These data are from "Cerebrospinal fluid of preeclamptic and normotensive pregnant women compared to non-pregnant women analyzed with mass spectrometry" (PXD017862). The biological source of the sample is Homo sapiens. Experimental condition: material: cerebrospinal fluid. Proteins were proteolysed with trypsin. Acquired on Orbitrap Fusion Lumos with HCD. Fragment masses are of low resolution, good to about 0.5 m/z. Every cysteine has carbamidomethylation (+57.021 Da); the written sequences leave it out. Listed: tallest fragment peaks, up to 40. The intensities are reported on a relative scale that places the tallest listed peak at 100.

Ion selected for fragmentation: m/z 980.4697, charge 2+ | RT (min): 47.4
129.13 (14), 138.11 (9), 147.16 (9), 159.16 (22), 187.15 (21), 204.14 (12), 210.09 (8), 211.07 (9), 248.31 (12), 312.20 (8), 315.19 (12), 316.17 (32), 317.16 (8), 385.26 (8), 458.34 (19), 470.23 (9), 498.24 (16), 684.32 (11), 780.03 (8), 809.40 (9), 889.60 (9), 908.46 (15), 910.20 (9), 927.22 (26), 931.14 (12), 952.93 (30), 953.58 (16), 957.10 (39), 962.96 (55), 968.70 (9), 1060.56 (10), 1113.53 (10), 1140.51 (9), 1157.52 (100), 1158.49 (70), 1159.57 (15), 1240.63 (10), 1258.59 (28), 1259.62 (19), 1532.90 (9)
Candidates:
  SVQ[Deamidated]LSWTPGDDNNSPITK (confidence 85%)
Mass error: +1.4 ppm | Cleavages seen: 8 of 17 | From protein: Neuronal cell adhesion molecule (NRCAM, Q92823) | Location: 662-679 | Taxon: Homo sapiens | Stretches of unproven order: S1-V2, L4-W6, G9-S14, P15-I16
Annotation:
y1: 147.16
y2: 248.31
y4: 458.34
y10: 1060.56
y11: 1157.52
y12: 1258.59
b2: 187.15
b3: 316.17
y1-H2O: 129.13
y11-NH3: 1140.51
y12-H2O: 1240.63
b5-H2O: 498.24
b6-H2O: 684.32
y11 isotope: 1158.49
y12 isotope: 1259.62